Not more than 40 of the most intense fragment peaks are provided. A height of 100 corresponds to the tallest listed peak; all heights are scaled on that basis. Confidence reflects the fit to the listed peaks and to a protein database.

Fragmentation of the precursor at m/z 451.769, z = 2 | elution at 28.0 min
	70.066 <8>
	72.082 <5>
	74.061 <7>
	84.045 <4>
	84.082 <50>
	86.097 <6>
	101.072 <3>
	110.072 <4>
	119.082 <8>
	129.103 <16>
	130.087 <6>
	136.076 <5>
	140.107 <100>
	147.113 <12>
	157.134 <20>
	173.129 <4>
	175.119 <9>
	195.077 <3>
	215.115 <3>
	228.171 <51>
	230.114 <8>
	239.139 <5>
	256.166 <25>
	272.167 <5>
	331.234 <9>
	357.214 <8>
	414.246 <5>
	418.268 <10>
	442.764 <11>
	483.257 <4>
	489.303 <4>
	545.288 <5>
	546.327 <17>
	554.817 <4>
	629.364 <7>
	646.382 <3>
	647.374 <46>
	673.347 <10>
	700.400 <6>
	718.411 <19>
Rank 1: K[+56.0262]ATGASK[+56.0262]K (very likely)
Chemical formula: C39H71N11O13 | Calculated monoisotopic mass: 901.5233 Da | Backbone bonds with an ion: 7 of 7 | Source protein: Histone H1.1 (H1-1, Q02539) | Neutral mass: 901.523 Da
Fragment assignments:
74.061,imm(T)
84.082,imm(K-NH3)
129.103,y1-H2O
130.087,y1-NH3
147.113,y1
157.134,a1
228.171,a2
230.114,internal ATG
239.139,b2-NH3
256.166,b2
331.234,y2
357.214,b3
418.268,y3
442.764,prec-H2O++
489.303,y4
546.327,y5
629.364,y6-H2O
647.374,y6
700.400,y7-H2O
718.411,y7

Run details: organism=Homo sapiens. Sample conditions: strain: U2OS; material: cells (histone gel bands from total extract). The proteins underwent trypsin digestion. Which instrument and fragmentation? Q Exactive HF and HCD.